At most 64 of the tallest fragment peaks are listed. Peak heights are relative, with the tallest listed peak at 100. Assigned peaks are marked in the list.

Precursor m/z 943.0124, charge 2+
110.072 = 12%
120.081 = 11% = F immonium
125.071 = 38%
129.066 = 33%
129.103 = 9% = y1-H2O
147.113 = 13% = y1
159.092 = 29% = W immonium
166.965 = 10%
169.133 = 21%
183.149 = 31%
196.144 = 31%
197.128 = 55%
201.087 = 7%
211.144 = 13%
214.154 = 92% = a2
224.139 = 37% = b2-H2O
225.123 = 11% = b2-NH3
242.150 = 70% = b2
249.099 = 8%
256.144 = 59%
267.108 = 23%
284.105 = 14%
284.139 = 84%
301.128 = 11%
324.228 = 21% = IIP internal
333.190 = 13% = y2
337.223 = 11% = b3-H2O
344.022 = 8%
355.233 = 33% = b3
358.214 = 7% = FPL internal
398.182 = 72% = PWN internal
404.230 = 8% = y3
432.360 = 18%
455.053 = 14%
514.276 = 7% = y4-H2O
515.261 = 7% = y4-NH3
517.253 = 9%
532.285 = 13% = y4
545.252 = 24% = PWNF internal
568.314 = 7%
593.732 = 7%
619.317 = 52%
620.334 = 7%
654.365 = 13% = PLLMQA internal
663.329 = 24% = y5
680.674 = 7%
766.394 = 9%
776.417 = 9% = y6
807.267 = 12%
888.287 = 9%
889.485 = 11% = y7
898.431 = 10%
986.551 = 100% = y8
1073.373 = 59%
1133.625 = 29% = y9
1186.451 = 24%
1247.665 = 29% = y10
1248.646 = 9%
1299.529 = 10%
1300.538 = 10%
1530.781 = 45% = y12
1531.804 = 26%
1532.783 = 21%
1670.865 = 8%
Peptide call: QIIPWNFPLLMQAWK - 0.99
Molecular formula: C93H137N21O19S | Monoisotopic mass: 1884.0120 Da | Precursor error: -0.9 ppm | Source protein: Aldehyde dehydrogenase, mitochondrial (ALDH2, P05091) | Protein's organism: Homo sapiens | Residues the ladder does not order: Q1-I2, P4-W5

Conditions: The sample comes from Homo sapiens. Frag. method: HCD.